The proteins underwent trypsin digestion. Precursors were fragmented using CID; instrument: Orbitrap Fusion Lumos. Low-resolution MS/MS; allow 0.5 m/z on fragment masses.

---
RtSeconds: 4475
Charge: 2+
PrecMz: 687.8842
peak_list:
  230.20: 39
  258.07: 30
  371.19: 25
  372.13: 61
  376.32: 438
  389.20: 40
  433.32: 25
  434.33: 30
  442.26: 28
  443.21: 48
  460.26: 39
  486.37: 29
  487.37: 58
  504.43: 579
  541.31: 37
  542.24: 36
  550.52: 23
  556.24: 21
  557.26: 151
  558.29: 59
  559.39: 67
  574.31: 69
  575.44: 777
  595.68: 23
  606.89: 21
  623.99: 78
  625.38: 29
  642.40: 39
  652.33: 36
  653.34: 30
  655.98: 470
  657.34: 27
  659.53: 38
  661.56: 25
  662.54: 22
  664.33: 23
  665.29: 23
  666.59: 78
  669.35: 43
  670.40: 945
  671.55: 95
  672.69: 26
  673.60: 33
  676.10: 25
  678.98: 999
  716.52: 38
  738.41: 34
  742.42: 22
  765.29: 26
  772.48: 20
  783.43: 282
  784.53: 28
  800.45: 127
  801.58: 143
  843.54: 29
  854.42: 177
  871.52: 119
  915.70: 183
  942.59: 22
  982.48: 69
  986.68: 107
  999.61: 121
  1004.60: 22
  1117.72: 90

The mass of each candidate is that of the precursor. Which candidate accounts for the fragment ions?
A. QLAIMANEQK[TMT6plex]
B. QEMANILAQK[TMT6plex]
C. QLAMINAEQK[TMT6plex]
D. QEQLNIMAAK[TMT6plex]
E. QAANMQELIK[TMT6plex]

QEMANILAQK[TMT6plex], labeled B.

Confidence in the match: secure
Ion assignments: 376.32 -> y1; 504.43 -> y2; 575.44 -> y3; 801.58 -> y5; 915.70 -> y6; 986.68 -> y7; 1117.72 -> y8; 559.39 -> y8(2+); 623.99 -> y9(2+); 389.20 -> b3; 460.26 -> b4; 574.31 -> b5; 800.45 -> b7; 871.52 -> b8; 999.61 -> b9; 486.37 -> y2-18; 487.37 -> y2-17; 371.19 -> b3-18; 372.13 -> b3-17; 442.26 -> b4-18; 443.21 -> b4-17; 556.24 -> b5-18; 557.26 -> b5-17; 669.35 -> b6-18; 783.43 -> b7-17; 854.42 -> b8-17; 982.48 -> b9-17; 230.20 -> a2; 772.48 -> a7; 843.54 -> a8; 670.40 -> b6-17 or y4-18; 678.98 -> precursor-18(2+); 558.29 -> b5-17 M+1